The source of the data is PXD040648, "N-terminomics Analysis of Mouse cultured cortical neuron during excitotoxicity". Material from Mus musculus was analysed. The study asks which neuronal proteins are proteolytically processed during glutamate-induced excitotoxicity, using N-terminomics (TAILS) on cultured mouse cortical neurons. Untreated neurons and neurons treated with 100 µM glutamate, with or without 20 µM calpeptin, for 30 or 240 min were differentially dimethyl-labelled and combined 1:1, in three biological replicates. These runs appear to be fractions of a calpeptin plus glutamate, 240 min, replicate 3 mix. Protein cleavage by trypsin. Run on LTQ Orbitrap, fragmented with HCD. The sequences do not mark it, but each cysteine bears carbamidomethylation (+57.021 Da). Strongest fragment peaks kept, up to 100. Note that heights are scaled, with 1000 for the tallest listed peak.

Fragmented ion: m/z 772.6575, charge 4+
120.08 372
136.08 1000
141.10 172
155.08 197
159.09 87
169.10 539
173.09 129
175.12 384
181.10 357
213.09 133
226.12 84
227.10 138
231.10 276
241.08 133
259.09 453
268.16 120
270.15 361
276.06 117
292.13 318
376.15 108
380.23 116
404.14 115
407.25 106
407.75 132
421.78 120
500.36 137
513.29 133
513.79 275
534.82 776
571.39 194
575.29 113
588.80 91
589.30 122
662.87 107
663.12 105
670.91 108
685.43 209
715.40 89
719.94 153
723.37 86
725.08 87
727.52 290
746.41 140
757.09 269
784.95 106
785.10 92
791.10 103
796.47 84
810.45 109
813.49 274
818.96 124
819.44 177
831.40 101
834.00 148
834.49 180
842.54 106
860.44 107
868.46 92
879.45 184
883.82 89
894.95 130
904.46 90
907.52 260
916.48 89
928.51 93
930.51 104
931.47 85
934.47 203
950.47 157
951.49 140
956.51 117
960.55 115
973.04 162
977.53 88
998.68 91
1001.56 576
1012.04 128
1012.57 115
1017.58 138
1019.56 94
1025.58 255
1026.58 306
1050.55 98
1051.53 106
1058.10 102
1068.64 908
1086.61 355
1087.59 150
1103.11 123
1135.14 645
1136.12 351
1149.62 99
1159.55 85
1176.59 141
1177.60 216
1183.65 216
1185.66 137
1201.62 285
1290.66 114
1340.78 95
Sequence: EEYQPATPGLGMFVEVK(+28.03)DPEDK(+28.03)VILAR
ID confidence: 85%
Close rivals: -
PTMs: dimethylation on K17 and dimethylation on K22
Elemental formula: C140H223N33O43S
Calculated monoisotopic mass: 3086.5998 Da
Mass error: +0.3 ppm
Bond coverage: 15 of 26
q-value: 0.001
Organism: Mus musculus
Observed mass: 3086.601 Da
Matched peaks: 120.08: imm. F, 136.08: imm. Y, 141.10: int. PA-28, 155.08: int. PG, 169.10: int. PA, 173.09: int. AT, 175.12: y1, 213.09: int. DP, 226.12: int. QP, 227.10: int. PE, 231.10: a2, 241.08: b2-18, 259.09: b2, 268.16: int. PGL, 270.15: int. PAT, 292.13: int. YQ, 404.14: b3-18, 421.78: y7^2, 534.82: y9^2, 571.39: y5, 719.94: y12^2, 727.52: y6, 757.09: y20^3, 834.00: y14^2, 834.49: y14^2 13C, 842.54: y7, 907.52: y15^2, 973.04: y16^2, 1001.56: y17^2, 1058.10: y18^2, 1068.64: y9, 1086.61: y19^2, 1135.14: y20^2, 1185.66: y21^2